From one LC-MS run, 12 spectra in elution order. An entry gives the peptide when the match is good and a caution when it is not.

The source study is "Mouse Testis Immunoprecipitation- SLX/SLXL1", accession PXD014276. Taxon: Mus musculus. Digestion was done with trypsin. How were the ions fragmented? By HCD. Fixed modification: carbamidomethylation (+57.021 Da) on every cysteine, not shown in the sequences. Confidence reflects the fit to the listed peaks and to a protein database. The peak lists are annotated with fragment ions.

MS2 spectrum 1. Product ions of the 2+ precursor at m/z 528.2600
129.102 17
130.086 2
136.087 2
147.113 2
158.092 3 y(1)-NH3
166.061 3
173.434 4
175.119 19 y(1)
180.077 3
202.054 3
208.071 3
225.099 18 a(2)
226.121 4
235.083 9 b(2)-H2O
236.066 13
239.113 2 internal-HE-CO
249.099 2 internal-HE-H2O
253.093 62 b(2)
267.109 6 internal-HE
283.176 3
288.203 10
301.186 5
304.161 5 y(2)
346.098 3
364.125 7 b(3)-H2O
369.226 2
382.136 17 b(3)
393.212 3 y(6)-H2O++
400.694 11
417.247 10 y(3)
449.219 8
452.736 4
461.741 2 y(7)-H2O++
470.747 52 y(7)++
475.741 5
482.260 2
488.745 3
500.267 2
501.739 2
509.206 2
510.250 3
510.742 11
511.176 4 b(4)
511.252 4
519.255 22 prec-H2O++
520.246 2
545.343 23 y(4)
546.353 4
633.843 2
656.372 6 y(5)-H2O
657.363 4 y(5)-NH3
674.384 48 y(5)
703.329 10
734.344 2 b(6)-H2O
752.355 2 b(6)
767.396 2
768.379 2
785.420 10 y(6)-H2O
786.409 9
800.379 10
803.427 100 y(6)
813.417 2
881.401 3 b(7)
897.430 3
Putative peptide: DHEEKLER
Confidence: near certain, 99%
Modifications: none | Neutral mass: 1054.505 Da | Order not fixed by the main ion series: none

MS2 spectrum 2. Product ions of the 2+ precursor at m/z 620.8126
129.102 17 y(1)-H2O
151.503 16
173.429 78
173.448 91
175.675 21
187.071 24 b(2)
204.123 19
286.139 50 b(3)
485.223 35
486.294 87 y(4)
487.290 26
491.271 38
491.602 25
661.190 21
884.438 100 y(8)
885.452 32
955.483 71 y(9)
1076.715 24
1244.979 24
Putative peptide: ADVASSSHPIEK
Confidence: very likely, 90%
Modifications: none | Neutral mass: 1239.611 Da | Order not fixed by the main ion series: A1-D2, S5-H8, P9-K12

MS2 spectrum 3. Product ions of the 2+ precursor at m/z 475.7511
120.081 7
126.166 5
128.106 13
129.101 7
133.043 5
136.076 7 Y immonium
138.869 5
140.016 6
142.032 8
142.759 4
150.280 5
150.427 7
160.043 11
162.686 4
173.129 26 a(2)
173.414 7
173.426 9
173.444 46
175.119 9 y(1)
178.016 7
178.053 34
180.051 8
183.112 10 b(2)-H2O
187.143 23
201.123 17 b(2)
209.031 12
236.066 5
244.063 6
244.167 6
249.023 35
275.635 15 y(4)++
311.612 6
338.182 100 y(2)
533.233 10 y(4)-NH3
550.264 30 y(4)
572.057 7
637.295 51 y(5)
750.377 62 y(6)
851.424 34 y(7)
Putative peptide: VTLSPDYR
Confidence: near certain, 99%
Modifications: none | Neutral mass: 949.488 Da | Order not fixed by the main ion series: P5-D6

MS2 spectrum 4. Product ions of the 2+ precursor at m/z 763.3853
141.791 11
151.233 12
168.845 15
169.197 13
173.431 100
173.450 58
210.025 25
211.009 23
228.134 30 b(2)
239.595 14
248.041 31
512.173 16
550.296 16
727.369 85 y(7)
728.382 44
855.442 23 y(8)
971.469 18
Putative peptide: LNLSQDQPPGDSVR
Confidence: toss-up, 60%
Neutral mass: 1524.756 Da

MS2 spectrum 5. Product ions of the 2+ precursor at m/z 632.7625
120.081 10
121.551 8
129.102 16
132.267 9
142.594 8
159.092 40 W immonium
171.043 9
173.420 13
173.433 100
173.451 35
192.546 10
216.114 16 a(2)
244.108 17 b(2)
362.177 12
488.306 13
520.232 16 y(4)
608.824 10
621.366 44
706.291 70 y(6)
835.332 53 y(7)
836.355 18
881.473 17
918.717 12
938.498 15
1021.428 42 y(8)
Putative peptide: GWWEGECQGR
Confidence: very likely, 90%
Modifications: only the fixed ones | Neutral mass: 1263.510 Da | Order not fixed by the main ion series: G1-W2, G5-E6, C7-R10

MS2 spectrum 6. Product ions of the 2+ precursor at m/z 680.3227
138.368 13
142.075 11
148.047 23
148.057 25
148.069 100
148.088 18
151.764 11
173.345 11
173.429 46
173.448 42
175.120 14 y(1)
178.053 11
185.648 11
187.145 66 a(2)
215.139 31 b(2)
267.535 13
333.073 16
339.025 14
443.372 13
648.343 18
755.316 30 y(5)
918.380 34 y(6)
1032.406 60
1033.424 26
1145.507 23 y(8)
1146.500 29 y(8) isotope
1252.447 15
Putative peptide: TLINYYCQER
Confidence: near certain, 99%
Modifications: only the fixed ones | Neutral mass: 1358.631 Da | Order not fixed by the main ion series: T1-L2, I3-N4, Y6-E9

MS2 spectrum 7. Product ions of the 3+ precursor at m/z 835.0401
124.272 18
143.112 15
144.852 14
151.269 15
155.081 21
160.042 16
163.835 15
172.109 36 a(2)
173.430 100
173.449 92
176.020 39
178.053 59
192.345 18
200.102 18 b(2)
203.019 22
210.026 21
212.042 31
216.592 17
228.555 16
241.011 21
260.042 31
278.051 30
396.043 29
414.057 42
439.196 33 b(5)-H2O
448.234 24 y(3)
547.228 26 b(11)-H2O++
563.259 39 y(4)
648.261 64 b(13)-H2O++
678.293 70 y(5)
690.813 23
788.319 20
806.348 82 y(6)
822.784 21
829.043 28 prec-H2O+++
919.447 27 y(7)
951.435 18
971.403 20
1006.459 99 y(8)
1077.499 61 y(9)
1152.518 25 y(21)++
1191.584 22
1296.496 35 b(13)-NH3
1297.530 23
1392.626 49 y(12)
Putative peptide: QAAADSATEHESDIASLQDDLCR
Confidence: very likely, 90%
Modifications: only the fixed ones | Neutral mass: 2502.098 Da | Order not fixed by the main ion series: Q1-A2, A3-E11, S12-I14, L21-R23

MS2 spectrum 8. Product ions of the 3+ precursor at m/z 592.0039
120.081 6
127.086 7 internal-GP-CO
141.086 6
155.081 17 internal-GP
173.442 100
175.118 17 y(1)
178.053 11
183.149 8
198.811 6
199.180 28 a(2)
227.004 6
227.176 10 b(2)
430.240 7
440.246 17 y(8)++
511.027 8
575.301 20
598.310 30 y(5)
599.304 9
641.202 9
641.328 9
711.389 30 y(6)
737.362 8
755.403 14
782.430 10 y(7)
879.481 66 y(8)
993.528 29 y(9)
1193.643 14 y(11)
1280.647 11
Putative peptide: ILGPLSSINPAIAQHSR
Confidence: near certain, 99%
Modifications: none | Neutral mass: 1772.990 Da | Order not fixed by the main ion series: G3-S6, S7-I8, A13-S16

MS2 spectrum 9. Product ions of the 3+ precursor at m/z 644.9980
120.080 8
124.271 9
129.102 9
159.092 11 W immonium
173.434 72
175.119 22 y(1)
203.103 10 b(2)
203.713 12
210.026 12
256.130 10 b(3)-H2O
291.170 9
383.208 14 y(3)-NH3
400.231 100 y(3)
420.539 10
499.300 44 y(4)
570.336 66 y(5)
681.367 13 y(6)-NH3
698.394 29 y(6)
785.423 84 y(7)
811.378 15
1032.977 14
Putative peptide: TTAQTWASSTLSQAVPQR
Confidence: very likely, 90%
Modifications: none | Neutral mass: 1931.972 Da | Order not fixed by the main ion series: A3-L11, P16-Q17

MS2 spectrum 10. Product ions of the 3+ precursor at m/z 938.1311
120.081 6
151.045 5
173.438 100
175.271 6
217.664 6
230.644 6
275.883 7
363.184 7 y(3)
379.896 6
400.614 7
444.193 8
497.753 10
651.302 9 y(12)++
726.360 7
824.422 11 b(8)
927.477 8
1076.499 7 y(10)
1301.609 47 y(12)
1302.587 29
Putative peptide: QQPTQAAVCTISILPQDGEQNGLMGR
Confidence: toss-up, 60%
Neutral mass: 2811.371 Da

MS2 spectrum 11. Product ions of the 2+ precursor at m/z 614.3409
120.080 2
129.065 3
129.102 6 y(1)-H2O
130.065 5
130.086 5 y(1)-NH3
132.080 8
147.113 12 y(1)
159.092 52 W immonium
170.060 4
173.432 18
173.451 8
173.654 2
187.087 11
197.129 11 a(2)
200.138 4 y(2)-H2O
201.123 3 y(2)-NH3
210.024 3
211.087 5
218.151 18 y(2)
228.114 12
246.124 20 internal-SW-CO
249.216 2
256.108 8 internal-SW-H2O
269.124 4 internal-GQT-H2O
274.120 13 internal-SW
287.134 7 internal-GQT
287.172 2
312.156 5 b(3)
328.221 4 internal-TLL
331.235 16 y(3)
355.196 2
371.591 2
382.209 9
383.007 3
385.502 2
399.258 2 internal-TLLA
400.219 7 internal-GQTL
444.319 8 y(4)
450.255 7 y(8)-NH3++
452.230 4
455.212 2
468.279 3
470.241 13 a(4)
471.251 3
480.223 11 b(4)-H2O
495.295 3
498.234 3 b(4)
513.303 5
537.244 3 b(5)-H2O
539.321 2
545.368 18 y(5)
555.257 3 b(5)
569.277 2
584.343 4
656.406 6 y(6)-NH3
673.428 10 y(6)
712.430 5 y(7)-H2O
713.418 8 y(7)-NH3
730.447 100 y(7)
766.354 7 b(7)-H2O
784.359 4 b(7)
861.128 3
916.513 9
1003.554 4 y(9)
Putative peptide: (-17.03)-QISWGQTLLAK
Confidence: near certain, 99%
Modifications: cyclisation to pyroglutamate on the N-terminus | Neutral mass: 1226.667 Da | Order not fixed by the main ion series: Q1-I2

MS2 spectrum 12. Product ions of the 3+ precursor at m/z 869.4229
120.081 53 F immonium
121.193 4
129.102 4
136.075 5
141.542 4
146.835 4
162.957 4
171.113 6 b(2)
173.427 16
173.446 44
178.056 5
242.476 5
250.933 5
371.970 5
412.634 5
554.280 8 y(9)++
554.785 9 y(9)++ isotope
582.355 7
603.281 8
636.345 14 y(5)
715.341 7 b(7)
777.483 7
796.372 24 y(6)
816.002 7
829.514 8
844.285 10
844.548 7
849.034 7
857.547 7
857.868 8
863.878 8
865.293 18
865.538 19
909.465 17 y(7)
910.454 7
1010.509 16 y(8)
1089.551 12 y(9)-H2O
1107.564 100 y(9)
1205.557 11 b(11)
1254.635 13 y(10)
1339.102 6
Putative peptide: LGLGMENFTNQFFPTLCSNFLR
Confidence: very likely, 90%
Modifications: only the fixed ones | Neutral mass: 2605.247 Da | Order not fixed by the main ion series: L1-G2, L3-N7, F8-Q11, S18-R22